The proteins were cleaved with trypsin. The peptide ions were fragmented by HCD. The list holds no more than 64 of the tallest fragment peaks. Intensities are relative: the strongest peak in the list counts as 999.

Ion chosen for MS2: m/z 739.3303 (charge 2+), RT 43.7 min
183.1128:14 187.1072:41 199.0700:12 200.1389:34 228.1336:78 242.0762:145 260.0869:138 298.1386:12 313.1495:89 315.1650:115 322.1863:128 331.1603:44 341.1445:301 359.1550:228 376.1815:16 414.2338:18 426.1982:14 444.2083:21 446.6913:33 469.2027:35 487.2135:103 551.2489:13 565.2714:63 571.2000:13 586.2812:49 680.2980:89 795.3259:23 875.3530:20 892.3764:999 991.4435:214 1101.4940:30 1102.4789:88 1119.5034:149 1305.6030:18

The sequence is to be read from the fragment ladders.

The precursor ion at m/z 739.3303 carries charge 2+, so its neutral mass is 1476.646 Da.

y series from the C-terminal end, starting value H2O + H+ (19.018):
y2 322.1863: +303.1685 = a mass that would fit F + R
y4 565.2714: +243.0851 = a mass that would fit D + Q, or E + N, or G + W
y5 680.2980: +115.0266 = D
y6 795.3259: +115.0279 = D
y7 892.3764: +97.0505 = P
y8 991.4435: +99.0671 = V
y9 1119.5034: +128.0599 = Q
y11 1305.6030: +186.0996 = a mass that would fit S + V
The last y ion falls 172.05 short of MH+, which corresponds to a mass that would fit D + G

The b ladder begins at 1.007 (a proton) and is read from the N-terminus:
b2 260.0869: +259.0796 = a mass that would fit C(+57.02) + V, or M + Q
b3 359.1550: +99.0681 = V
b4 487.2135: +128.0585 = Q
b5 586.2812: +99.0677 = V

From b 260.0869, y 1305.6030 and the neutral mass: 87.03 = S

So far the sequence reads (172.05 Da)SVQVPDD(243.0851 Da)(303.1685 Da), with masses in place of the unread parts.

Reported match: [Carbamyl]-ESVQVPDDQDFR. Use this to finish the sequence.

172.05 = [Carbamyl]-E (calculated 172.048)
243.0851 = QD (calculated 243.086)
303.1685 = FR (calculated 303.170)
The whole peptide comes to 1476.648 Da, against 1476.646 measured.

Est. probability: 99%
Fragment annotation: {"internal SV": 187.1072, "internal VQ-CO": 200.1389, "internal VQ": 228.1336, "b2-H2O": 242.0762, "b2": 260.0869, "internal SVQ": 315.1650, "y2": 322.1863, "a3": 331.1603, "b3-H2O": 341.1445, "b3": 359.1550, "internal SVQV": 414.2338, "y7²⁺": 446.6913, "b4-H2O": 469.2027, "b4": 487.2135, "y9-H2O²⁺": 551.2489, "y4": 565.2714, "internal PDDQD": 571.2000, "b5": 586.2812, "y5": 680.2980, "y6": 795.3259, "y7-NH3": 875.3530, "y7": 892.3764, "y8": 991.4435, "y9-H2O": 1101.4940, "y9-NH3": 1102.4789, "y9": 1119.5034, "y11": 1305.6030}